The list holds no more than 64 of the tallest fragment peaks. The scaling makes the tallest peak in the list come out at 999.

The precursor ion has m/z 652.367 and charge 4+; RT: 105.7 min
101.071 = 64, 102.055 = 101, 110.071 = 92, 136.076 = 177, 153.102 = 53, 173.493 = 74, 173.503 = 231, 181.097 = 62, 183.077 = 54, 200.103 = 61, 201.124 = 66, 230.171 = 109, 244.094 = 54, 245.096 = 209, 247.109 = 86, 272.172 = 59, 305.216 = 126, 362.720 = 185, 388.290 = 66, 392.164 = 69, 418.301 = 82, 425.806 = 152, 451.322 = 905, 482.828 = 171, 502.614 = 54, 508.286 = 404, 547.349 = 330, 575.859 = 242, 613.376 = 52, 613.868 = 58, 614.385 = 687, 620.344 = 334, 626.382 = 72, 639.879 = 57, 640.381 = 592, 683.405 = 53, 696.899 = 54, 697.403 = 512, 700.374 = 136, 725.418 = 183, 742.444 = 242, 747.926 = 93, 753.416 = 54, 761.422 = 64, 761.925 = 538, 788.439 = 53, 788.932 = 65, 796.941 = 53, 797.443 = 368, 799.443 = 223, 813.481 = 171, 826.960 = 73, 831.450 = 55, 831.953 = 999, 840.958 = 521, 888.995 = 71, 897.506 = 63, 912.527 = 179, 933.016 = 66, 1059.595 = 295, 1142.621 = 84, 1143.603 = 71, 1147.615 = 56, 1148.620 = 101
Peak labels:
831.95 → b10-H2O^2+
451.32 → y1
614.39 → y2
640.38 → b6^2+
761.93 → b8^2+
840.96 → b10^2+
697.40 → b7^2+
797.44 → b9^2+
547.35 → b4^2+
742.44 → y3
575.86 → b5^2+
725.42 → y3-NH3
136.08 → imm. Y
482.83 → b3^2+
813.48 → y4
425.81 → b2^2+
305.22 → intact tag
102.06 → imm. E
418.30 → b1
889.00 → b11-NH3^2+
933.02 → b12^2+
201.12 → internal SL
788.93 → b9-NH3^2+
101.07 → imm. Q
897.51 → b11^2+
200.10 → internal AQ
244.09 → internal NE
753.42 → b8-NH3^2+
788.44 → b9-H2O^2+
Likeliest peptide: (+304.21)-LK(+304.21)NEGENEASLAQYK(+304.21)
Probability: 90%
Formula: C96[13C]21H191N23[15N]6O36
Intensity explained: 66%

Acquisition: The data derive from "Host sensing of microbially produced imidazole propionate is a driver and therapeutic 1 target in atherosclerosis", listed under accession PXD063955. Sample source (organism): Mus musculus. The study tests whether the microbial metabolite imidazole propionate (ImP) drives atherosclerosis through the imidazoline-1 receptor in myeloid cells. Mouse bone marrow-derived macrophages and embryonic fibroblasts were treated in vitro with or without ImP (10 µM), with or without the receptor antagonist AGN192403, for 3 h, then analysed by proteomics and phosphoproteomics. Proteolysis: trypsin. For these measurements the instrument was Orbitrap Fusion and fragmentation was done by HCD.